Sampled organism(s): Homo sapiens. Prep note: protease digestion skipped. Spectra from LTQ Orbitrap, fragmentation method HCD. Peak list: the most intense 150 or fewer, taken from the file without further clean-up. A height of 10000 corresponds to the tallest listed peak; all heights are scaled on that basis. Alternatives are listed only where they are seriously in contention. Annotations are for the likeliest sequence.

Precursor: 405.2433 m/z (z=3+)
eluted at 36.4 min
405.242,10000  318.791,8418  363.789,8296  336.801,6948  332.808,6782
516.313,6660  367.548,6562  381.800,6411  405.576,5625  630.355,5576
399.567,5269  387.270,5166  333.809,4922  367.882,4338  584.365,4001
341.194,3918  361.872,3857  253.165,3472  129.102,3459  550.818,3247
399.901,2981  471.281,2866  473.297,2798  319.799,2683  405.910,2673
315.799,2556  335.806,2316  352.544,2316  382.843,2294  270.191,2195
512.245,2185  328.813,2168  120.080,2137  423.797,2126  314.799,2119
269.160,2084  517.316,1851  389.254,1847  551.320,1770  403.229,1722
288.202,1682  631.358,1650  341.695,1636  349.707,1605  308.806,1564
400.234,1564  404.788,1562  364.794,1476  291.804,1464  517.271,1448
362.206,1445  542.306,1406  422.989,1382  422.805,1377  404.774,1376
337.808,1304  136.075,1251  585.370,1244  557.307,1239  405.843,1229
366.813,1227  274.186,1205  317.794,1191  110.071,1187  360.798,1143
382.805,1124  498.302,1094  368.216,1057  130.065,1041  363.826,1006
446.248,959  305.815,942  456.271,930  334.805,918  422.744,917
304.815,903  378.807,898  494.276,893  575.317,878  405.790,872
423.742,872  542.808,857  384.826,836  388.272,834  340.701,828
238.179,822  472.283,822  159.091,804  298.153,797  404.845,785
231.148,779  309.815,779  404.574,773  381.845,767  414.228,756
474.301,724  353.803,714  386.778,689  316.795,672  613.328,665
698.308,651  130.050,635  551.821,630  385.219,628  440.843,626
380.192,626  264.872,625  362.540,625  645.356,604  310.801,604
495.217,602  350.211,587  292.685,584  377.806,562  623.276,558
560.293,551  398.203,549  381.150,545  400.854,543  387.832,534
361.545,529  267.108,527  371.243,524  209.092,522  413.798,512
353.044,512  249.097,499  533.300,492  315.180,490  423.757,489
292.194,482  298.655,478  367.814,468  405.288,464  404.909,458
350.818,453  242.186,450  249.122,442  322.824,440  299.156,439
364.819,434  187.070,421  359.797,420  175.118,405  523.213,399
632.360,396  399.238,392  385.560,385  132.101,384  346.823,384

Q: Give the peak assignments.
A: 132.101 [y1], 159.091 [imm(W)], 253.165 [b2-NH3], 270.191 [b2], 288.202 [y2], 292.685 [b4++], 340.701 [b5-H2O++], 341.194 [b5-NH3++], 341.695 [b5-NH3++ iso1], 349.707 [b5++], 350.211 [b5++ iso1], 367.548 [y8+++], 367.882 [y8+++ iso1], 368.216 [y8+++ iso2], 385.219 [int EVR], 387.270 [y3], 388.272 [y3 iso1], 399.238 [prec-H2O+++], 399.567 [prec-NH3+++], 399.901 [prec-NH3+++ iso1], 400.234 [prec-NH3+++ iso2], 405.242 [prec+++], 405.576 [prec+++ iso1], 405.910 [prec+++ iso2], 414.228 [b6++], 456.271 [b3], 471.281 [int RWK], 472.283 [int RWK iso1], 498.302 [y4-H2O], 516.313 [y4], 517.316 [y4 iso1], 533.300 [b8-NH3++], 542.306 [y8-NH3++], 542.808 [y8-NH3++ iso1], 550.818 [y8++], 551.320 [y8++ iso1], 551.821 [y8++ iso2], 584.365 [b4], 585.370 [b4 iso1], 613.328 [y5-NH3], 630.355 [y5], 631.358 [y5 iso1], 632.360 [y5 iso2]

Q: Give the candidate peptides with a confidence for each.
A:
1) IRWKNEVRI (confidence 99%)